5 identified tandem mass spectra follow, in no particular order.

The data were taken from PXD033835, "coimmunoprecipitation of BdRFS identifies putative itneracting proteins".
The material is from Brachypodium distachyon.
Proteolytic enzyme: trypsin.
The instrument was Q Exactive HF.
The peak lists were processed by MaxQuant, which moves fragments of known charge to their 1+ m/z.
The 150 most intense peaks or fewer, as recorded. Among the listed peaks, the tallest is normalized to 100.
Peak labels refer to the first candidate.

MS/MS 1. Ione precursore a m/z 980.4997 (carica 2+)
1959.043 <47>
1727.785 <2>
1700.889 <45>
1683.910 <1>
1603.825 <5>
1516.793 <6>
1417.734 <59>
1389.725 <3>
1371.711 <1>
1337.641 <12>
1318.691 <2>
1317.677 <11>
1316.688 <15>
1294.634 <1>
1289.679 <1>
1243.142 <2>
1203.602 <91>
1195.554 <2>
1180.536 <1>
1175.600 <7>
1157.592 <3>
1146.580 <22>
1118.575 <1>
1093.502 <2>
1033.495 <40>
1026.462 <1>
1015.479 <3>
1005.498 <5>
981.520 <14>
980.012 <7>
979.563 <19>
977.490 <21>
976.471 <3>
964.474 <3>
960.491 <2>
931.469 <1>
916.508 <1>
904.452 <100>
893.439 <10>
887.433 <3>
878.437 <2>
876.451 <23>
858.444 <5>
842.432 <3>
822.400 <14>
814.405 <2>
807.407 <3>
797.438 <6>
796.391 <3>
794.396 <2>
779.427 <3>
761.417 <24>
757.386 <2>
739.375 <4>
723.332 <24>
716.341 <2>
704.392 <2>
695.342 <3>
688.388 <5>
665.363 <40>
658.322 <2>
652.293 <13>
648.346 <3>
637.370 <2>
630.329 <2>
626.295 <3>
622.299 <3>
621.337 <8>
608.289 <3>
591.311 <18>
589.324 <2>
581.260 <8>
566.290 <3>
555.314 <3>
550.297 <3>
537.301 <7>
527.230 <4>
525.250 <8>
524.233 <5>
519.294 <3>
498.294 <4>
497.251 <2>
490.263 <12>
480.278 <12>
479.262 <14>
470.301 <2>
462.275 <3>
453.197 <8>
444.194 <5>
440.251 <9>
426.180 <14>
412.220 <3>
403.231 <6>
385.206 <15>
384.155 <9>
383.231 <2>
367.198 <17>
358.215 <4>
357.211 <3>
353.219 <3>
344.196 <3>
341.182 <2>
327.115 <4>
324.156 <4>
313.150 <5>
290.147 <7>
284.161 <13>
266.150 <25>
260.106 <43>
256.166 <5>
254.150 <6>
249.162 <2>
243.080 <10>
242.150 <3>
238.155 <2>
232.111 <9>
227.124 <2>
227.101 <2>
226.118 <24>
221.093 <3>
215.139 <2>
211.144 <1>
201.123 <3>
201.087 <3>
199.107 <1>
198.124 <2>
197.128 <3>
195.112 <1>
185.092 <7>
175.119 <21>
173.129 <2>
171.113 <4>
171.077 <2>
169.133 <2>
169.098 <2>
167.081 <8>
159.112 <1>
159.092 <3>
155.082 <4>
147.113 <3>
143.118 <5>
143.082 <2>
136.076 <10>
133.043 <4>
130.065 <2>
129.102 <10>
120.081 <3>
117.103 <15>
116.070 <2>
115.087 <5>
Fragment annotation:
y1 +R: 175.119
y3 +T[Formyl]V: 403.231
y4 +F: 550.297
y5 +A: 621.337
y7 +GE: 807.407
y8 +P: 904.452
y9 +E: 1033.495
y10 +L: 1146.580
y11 +G: 1203.602
y12 +L: 1316.688
y13 +T: 1417.734
y14 +V: 1516.793
y15 +S: 1603.825
y16 +P: 1700.889
b2 +VC[Carbamidomethyl]: 260.106
b4 +PS: 444.194
b7 +VTL: 757.386
b8 +G: 814.405
y8-NH3: 887.433
y9-H2O: 1015.479
y16-NH3^2: 842.432
b4-H2O: 426.180
b5-H2O: 525.250
b6-H2O: 626.295
b7-H2O: 739.375
a2: 232.111
LG-CO internal: 143.118
PG internal: 155.082
PS-H2O internal: 167.081
LG internal: 171.113
VT-CO internal: 173.129
PS internal: 185.092
TL-H2O internal: 197.128
EP-CO internal: 199.107
EA internal: 201.087
VT internal: 201.123
TL internal: 215.139
EP internal: 227.101
PSV-H2O internal: 266.150
PSV internal: 284.161
PSVT internal: 385.206
PSVTL internal: 498.294
PSVTLG internal: 555.314
immonium F: 120.081
immonium C(cam): 133.043
Best match: VC[Carbamidomethyl]PSVTLGLEPGEAFT[Formyl]VR
Certainty: very likely
Monoisotopic mass: 1958.9772 Da
Bonds covered: 14 of 17
Residues whose order the peaks leave open: V1-C2, G12-E13, T16-V17

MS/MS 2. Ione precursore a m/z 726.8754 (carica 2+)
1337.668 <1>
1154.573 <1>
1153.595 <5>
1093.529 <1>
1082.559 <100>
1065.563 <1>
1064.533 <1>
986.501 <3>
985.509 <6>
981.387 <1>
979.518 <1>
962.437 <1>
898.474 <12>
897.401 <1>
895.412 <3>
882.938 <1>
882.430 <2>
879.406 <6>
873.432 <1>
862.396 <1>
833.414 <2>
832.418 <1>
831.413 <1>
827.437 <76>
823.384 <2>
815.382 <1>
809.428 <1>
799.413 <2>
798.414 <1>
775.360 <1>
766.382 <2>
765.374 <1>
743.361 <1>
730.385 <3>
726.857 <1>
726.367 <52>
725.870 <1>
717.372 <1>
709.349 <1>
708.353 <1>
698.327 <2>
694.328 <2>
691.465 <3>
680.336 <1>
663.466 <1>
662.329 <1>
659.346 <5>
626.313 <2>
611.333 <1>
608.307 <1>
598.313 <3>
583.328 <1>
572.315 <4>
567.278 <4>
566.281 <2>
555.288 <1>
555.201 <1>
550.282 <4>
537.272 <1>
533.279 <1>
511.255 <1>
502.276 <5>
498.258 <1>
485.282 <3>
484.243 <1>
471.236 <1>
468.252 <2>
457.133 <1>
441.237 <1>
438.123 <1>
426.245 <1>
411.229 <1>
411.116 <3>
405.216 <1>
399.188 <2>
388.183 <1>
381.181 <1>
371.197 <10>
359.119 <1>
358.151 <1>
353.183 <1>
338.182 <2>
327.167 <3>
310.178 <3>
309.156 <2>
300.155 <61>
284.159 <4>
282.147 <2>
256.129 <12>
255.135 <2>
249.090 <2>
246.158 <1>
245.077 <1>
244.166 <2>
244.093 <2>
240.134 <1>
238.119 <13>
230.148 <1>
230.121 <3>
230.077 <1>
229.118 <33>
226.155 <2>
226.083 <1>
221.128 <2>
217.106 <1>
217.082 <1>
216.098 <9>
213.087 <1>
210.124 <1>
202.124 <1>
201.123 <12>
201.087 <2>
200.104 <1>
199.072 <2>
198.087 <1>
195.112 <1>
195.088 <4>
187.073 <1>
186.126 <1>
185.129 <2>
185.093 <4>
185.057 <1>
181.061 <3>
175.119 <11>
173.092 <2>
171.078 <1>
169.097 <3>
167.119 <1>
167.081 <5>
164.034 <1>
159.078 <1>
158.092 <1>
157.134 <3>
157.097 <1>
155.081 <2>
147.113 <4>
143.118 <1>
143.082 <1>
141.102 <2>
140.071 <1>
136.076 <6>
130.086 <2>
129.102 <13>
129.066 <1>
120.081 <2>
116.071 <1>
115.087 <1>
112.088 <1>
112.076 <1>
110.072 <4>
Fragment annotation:
y1 +R: 175.119
y2 +A: 246.158
y5 +PAA: 485.282
y6 +S: 572.315
y7 +S: 659.346
y8 +A: 730.385
y9 +P: 827.437
y10 +A: 898.474
y11 +S: 985.509
y12 +P: 1082.559
y13 +A: 1153.595
b2 +DL: 229.118
b3 +A: 300.155
b7: 626.313
y1-NH3: 158.092
y9-H2O: 809.428
y9-H2O^2: 405.216
b3-H2O: 282.147
b4-H2O: 353.183
b6-H2O: 537.272
b7-H2O: 608.307
a2: 201.123
AA-CO internal: 115.087
AP-CO internal: 141.102
AA internal: 143.082
PS-CO internal: 157.097
LA-CO internal: 157.134
SA internal: 159.078
PS-H2O internal: 167.081
AP internal: 169.097
PS internal: 185.093
LA internal: 185.129
APS-H2O internal: 238.119
AAP internal: 240.134
APS internal: 256.129
AAPS internal: 327.167
PSAPAS internal: 511.255
immonium R-NH3: 112.088
b2 13C: 230.121
Best match: DLAAPSAPASSPAAAR
Certainty: near certain
Monoisotopic mass: 1451.7369 Da
Bonds covered: 12 of 15
Cleavage: one end was not made by the enzyme
Residues whose order the peaks leave open: D1-L2, P12-A14

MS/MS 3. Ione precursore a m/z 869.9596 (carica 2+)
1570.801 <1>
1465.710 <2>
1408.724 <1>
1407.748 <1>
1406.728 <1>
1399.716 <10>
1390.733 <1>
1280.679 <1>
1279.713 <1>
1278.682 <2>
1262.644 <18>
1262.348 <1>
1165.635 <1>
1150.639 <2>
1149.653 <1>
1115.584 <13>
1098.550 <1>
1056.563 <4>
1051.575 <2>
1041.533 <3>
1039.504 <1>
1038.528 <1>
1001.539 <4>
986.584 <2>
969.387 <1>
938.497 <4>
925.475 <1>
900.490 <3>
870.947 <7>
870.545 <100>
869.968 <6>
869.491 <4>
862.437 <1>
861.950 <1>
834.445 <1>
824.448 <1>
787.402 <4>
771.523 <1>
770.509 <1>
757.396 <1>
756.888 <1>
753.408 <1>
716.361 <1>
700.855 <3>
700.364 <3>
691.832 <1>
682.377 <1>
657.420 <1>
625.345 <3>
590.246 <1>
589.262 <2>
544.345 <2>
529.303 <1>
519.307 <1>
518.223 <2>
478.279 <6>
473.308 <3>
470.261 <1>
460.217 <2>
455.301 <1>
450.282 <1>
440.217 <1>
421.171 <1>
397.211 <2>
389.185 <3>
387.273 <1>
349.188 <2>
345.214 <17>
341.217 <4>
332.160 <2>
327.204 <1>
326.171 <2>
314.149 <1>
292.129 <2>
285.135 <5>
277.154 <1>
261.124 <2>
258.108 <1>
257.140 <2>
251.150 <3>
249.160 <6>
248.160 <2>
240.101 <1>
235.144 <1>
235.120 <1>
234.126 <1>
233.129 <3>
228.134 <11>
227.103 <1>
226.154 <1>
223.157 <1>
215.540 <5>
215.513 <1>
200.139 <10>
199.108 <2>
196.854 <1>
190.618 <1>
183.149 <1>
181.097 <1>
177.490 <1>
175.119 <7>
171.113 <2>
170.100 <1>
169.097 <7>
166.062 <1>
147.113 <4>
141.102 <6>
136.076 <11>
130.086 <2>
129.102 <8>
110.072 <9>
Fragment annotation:
y1 +K: 147.113
y2 +T: 248.160
y3 +P: 345.214
y4 +K: 473.308
y5 +A: 544.345
y6 +L: 657.420
y7 +L: 770.509
y9 +TD: 986.584
y10 +Y: 1149.653
y11 +E: 1278.682
y12 +Q: 1406.728
b2 +AP: 169.097
b3 +Y: 332.160
b4 +Q: 460.217
b5 +E: 589.262
y1-H2O: 129.102
y1-NH3: 130.086
y3-H2O: 327.204
y4-H2O: 455.301
b3-H2O: 314.149
b14-H2O^2: 787.402
a2: 141.102
PYQ internal: 389.185
YQE internal: 421.171
PYQE internal: 518.223
immonium Y: 136.076
b2 13C: 170.100
Best match: APYQEYTDLLAKPTK as its M+1 isotope
Certainty: near certain
Monoisotopic mass: 1736.8985 Da
Bonds covered: 12 of 14
Residues whose order the peaks leave open: A1-P2, T7-D8

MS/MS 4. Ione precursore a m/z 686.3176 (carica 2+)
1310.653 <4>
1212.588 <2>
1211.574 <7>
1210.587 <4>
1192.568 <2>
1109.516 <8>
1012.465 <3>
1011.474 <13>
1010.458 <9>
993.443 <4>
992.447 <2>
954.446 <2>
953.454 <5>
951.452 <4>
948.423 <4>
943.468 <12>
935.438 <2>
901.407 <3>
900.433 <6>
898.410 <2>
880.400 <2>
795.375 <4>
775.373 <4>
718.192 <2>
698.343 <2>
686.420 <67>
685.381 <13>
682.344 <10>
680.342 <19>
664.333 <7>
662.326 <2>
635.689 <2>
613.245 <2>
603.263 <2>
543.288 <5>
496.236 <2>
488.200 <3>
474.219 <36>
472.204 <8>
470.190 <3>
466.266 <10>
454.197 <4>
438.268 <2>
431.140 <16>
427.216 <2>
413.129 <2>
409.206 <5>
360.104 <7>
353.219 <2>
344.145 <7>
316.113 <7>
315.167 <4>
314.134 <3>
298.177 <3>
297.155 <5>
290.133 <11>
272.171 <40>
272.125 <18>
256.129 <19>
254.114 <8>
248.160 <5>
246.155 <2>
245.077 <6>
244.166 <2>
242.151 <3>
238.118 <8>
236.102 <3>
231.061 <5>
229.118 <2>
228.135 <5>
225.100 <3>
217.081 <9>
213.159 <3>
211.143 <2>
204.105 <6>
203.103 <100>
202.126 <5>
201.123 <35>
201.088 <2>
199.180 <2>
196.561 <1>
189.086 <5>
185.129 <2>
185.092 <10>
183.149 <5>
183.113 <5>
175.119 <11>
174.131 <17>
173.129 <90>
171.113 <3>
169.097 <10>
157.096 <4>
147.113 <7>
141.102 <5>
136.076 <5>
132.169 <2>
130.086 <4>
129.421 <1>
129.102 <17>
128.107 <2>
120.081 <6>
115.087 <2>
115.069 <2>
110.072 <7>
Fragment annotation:
y2 +PS: 203.103
y3 +S: 290.133
y5 +PS: 474.219
y6 +E: 603.263
y9 +PIS: 900.433
b2 +SE: 217.081
b3 +P: 314.134
b5 +AS: 472.204
b7 +PI: 682.344
b9 +SE: 898.410
y2-H2O: 185.092
y3-H2O: 272.125
b5-H2O: 454.197
b7-H2O: 664.333
b9-H2O: 880.400
a2: 189.086
PAS-H2O internal: 238.118
PAS internal: 256.129
SPI internal: 298.177
PISE internal: 427.216
PASPI internal: 466.266
y2 13C: 204.105
Best match: SEPASPISEPSSPS
Certainty: near certain
Monoisotopic mass: 1370.6202 Da
Bonds covered: 8 of 13
Cleavage: one end was not made by the enzyme
Residues whose order the peaks leave open: S1-E2, A4-S5, P6-I7, P10-S11, P13-S14

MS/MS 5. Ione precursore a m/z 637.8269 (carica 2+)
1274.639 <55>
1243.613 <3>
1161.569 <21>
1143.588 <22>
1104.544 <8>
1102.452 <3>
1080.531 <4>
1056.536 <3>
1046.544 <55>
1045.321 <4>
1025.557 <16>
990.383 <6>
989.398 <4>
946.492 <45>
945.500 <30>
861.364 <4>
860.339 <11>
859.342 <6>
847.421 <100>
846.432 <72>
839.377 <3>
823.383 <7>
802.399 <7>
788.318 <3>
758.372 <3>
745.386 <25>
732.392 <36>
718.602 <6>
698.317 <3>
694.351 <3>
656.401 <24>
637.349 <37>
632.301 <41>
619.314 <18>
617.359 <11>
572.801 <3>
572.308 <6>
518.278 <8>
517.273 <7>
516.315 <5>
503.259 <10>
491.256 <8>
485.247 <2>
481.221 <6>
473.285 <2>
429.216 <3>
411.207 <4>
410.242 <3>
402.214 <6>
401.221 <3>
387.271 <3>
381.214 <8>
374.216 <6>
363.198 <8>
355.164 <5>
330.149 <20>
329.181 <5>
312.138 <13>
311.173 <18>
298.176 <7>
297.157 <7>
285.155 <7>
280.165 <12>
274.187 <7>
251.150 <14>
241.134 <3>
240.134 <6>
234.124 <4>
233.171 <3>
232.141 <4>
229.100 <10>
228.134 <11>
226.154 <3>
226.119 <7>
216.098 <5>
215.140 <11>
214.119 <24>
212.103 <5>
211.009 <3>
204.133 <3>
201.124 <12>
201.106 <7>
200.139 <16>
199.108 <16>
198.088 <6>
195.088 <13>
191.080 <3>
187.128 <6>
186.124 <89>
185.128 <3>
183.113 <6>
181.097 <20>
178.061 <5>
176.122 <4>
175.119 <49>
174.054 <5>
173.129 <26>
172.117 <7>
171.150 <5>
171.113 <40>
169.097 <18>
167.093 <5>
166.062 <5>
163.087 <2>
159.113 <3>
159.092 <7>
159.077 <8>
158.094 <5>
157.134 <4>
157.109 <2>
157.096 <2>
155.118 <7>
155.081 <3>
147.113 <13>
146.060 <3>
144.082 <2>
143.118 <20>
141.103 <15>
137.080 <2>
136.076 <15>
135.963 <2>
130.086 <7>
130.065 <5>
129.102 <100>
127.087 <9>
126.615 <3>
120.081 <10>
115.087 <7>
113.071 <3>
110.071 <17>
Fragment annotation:
y1 +R: 175.119
y3 +AQ: 374.216
y4 +Q[Deamidated]: 503.259
y5 +E: 632.301
y6 +I: 745.386
y7 +T: 846.432
y8 +V: 945.500
y9 +T: 1046.544
y10 +P: 1143.588
y10^2: 572.308
b2 +MP: 229.100
b3 +T: 330.149
b4 +V: 429.216
y1-H2O: 157.109
y1-NH3: 158.094
y4-H2O: 485.247
b3-H2O: 312.138
b4-H2O: 411.207
a2: 201.106
a4: 401.221
precursor: 1274.639
PTV-H2O internal: 280.165
PTV internal: 298.176
y1 13C: 176.122
Best match: MPTVTIEQ[Deamidated]AQR
Certainty: very likely
Runners-up: MPTVTIEQAQ[Deamidated]R - long shot
Positional isomers that this scan does not fully resolve.
Monoisotopic mass: 1273.6336 Da
Bonds covered: 9 of 10
Residues whose order the peaks leave open: A9-Q10